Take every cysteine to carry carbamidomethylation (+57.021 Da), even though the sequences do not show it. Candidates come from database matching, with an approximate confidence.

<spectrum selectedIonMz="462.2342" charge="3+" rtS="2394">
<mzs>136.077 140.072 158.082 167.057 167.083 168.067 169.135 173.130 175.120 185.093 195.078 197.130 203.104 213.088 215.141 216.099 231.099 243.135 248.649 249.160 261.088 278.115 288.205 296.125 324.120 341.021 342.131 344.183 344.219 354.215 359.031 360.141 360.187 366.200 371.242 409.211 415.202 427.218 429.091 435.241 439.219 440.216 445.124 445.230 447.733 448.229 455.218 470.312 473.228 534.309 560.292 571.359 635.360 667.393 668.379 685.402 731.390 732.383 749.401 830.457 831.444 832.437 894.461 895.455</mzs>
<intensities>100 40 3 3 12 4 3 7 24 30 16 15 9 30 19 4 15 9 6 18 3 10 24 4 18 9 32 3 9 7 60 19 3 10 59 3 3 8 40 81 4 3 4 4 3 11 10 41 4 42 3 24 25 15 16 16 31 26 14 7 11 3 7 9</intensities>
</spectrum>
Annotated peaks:
136.077,immonium Y
175.120,y1
203.104,a2
213.088,b2-H2O
215.141,int(EL-CO)
216.099,int(NT)
231.099,b2
243.135,int(EL)
278.115,int(YN)
288.205,y2
342.131,b3-H2O
344.183,int(TEL)
360.141,b3
366.200,y6-H2O++
371.242,y3-CH4SO
435.241,y3
445.230,a4
447.733,y7-H2O++
455.218,b4-H2O
470.312,y4-CH4SO
473.228,b4
534.309,y4
571.359,y5-CH4SO
635.360,y5
685.402,y6-CH4SO
731.390,y6-H2O
749.401,y6
894.461,y7-H2O
What it could be:
  ETELYNTVM(+15.99)LR, 99%
Chemical formula: C59H97N15O21S | Precursor mass error: +7.5 ppm | Matched intensity: 60% | Backbone bonds with an ion: 9 of 10 | Taxon: Homo sapiens | Precursor neutral mass: 1383.681 Da | Order taken from the database: E1-T2

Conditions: In terms of species, the sample is from Homo sapiens. Protease: trypsin. Which fragmentation method? HCD.